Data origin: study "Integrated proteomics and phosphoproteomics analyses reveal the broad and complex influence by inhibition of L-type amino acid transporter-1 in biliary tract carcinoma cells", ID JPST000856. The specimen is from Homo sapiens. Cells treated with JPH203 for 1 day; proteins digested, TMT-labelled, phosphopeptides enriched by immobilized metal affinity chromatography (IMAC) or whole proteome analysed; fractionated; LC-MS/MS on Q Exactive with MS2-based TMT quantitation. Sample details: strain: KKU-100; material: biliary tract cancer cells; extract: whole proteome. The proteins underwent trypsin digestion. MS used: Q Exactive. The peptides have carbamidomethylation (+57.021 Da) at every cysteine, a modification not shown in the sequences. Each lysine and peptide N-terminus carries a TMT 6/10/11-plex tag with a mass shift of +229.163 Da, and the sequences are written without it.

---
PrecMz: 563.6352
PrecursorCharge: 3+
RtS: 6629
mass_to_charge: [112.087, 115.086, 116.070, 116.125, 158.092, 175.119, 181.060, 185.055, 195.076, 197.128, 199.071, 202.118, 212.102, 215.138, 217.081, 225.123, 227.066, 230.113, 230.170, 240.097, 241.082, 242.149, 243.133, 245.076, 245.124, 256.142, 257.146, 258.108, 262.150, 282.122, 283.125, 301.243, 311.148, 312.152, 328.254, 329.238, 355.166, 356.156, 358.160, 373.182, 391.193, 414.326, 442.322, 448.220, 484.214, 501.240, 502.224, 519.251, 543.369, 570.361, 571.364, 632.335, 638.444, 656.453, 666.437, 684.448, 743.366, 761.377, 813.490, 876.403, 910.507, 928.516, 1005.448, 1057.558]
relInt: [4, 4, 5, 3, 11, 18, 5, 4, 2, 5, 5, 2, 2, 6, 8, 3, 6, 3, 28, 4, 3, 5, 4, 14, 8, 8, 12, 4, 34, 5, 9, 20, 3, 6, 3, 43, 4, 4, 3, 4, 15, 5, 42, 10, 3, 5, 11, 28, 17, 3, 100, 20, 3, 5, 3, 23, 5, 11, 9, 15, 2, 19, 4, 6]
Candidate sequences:
#1 VLELEDELQESR - 0.99
Elemental formula: C69[13C]4H122N17[15N]O27 | Mass error: +0.4 ppm | Explained intensity: 84% | Protein: Golgin subfamily A member 3 (GOLGA3, Q08378) | Taxon: Homo sapiens | Neutral mass: 1687.884 Da | Residues the ladder does not order: none
Marked peaks: {"112.087": "Imm-R-NH3", "158.092": "y1-NH3", "175.119": "y1", "199.071": "int(ES-H2O)", "215.138": "int(LE-CO)", "217.081": "int(ES)", "225.123": "int(LE-H2O)", "227.066": "int(ED-H2O)", "230.113": "int(QE-CO)", "230.170": "cleaved tag", "240.097": "int(QE-H2O)", "242.149": "int(LQ)", "243.133": "int(LE)", "245.076": "int(ED)", "245.124": "y2-NH3", "258.108": "int(QE)", "262.150": "y2", "301.243": "a1", "329.238": "b1", "358.160": "int(LED)", "373.182": "y3-H2O", "391.193": "y3", "414.326": "a2", "442.322": "b2", "501.240": "y4-H2O", "502.224": "y4-NH3", "519.251": "y4", "543.369": "a3", "571.364": "b3", "632.335": "y5", "656.453": "a4", "666.437": "b4-H2O", "684.448": "b4", "743.366": "y6-H2O", "761.377": "y6", "813.490": "b5", "876.403": "y7", "910.507": "b6-H2O", "928.516": "b6", "1005.448": "y8", "1057.558": "b7"}